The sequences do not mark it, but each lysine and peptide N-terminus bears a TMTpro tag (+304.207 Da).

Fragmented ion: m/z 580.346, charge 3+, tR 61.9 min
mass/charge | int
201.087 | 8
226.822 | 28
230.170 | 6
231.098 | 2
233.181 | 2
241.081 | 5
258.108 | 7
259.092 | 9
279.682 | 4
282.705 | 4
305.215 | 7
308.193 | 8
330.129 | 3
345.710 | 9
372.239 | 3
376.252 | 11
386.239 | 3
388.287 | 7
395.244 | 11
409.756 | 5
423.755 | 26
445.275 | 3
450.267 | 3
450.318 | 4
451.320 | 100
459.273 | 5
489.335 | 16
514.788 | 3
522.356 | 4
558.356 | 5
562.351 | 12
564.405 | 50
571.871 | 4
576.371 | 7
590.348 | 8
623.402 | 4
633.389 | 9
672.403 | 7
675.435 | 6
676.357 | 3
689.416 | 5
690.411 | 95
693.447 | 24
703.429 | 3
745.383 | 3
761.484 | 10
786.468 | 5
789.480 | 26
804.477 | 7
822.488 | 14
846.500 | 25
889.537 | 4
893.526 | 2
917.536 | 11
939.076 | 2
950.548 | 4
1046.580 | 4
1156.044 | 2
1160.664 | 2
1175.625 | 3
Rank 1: ALSGGVGAEELK
How sure: 0.99
Chemical formula: C64[13C]14H133N15[15N]4O24; Theoretical neutral mass: 1738.0122 Da; Bond coverage: 11 of 11; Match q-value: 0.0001; Observed mass: 1738.016 Da
What each peak is:
y1	451.320
y2	564.405
y2++	282.705
y3	693.447
y4	822.488
y5	893.526
y6	950.548
b1	376.252
b2	489.335
b3	576.371
b4	633.389
b5	690.411
b6	789.480
b7	846.500
b8	917.536
b9	1046.580
b10	1175.625
y3-H2O	675.435
y4-H2O	804.477
b3-H2O	558.356
b5-H2O	672.403
a6	761.484
a8	889.537
internal-AE	201.087
internal-EE-CO	231.098
internal-EE-H2O	241.081
internal-GAE	258.108
internal-EE	259.092
internal-AEE	330.129
intact tag	305.215

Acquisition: Digest: trypsin. Data acquired on Orbitrap Fusion Lumos.